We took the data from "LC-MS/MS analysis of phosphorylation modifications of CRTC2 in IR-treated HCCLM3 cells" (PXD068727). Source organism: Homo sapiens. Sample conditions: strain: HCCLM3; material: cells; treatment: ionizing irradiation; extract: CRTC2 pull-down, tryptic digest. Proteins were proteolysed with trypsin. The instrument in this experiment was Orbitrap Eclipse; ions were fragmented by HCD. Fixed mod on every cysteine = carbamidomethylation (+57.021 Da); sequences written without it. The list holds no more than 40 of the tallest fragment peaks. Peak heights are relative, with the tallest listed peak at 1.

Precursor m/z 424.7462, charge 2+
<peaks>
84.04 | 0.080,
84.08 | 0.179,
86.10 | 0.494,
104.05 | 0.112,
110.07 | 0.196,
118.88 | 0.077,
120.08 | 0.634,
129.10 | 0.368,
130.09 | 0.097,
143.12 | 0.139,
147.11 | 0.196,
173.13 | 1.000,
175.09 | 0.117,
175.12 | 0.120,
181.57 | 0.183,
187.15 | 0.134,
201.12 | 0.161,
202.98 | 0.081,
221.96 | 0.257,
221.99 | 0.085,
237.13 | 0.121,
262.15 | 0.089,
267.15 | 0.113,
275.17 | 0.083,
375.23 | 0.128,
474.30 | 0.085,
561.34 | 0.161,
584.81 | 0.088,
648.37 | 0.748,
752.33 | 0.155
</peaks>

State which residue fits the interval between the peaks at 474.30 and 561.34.
A gap of 87.04 fits serine (S), residue mass 87.03.

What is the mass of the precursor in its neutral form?
From (m/z − 1.00728) × 2 we get 847.478 Da.

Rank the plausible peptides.
  SLSSVLSR (0.99)

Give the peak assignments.
86.10 (immonium L/I), 173.13 (a2), 175.12 (y1), 201.12 (b2), 262.15 (y2), 375.23 (y3), 474.30 (y4), 561.34 (y5), 648.37 (y6)